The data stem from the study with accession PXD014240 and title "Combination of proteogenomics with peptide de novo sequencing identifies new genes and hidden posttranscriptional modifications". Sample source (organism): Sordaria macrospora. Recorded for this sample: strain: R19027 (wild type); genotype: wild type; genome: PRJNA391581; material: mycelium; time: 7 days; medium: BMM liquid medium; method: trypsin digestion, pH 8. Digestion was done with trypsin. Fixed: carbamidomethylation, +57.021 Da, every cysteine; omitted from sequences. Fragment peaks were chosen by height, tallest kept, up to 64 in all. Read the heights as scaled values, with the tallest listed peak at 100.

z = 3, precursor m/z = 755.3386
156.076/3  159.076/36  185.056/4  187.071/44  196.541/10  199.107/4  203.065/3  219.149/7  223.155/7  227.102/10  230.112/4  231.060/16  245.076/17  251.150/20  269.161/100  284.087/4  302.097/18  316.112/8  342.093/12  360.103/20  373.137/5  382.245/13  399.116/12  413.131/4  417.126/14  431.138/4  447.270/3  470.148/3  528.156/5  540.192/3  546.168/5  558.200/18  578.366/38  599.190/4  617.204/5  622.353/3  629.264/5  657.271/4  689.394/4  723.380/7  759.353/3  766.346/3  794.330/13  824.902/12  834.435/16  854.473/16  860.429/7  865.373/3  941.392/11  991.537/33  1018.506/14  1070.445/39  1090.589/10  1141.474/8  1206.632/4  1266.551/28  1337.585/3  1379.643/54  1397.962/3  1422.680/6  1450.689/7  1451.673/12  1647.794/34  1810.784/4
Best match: GEDDEAPESEDVHFEPVIHL, 99%
Modifications: none
Formula: C98H142N24O38
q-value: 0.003
From protein: RanBD1 domain-containing protein (SMACR_01879, A0A8S8ZYP0)
Residues: 77-96
Species: Sordaria macrospora
Specificity: one end was not made by the enzyme
Residues whose order the peaks leave open: G1-E2, P7-D11, F14-E15, P16-V17, H19-L20
Ion assignments:
269.161 → y2
187.071 → b2
578.366 → y5
159.076 → a2
1647.794 → y14
991.537 → y8
251.150 → y2-H2O
360.103 → int EDD
302.097 → b3
558.200 → int PESED
245.076 → int ED
854.473 → y7
231.060 → int DD
417.126 → b4
382.245 → y3
399.116 → b4-H2O
342.093 → int EDD-H2O
227.102 → int PE
1090.589 → y9
316.112 → int DEA
617.204 → b6
546.168 → b5
528.156 → b5-H2O
431.138 → int DDEA
657.271 → int PESEDV
599.190 → b6-H2O
199.107 → int PE-CO
689.394 → y6-H2O
284.087 → b3-H2O
203.065 → int DD-CO
447.270 → int PVIH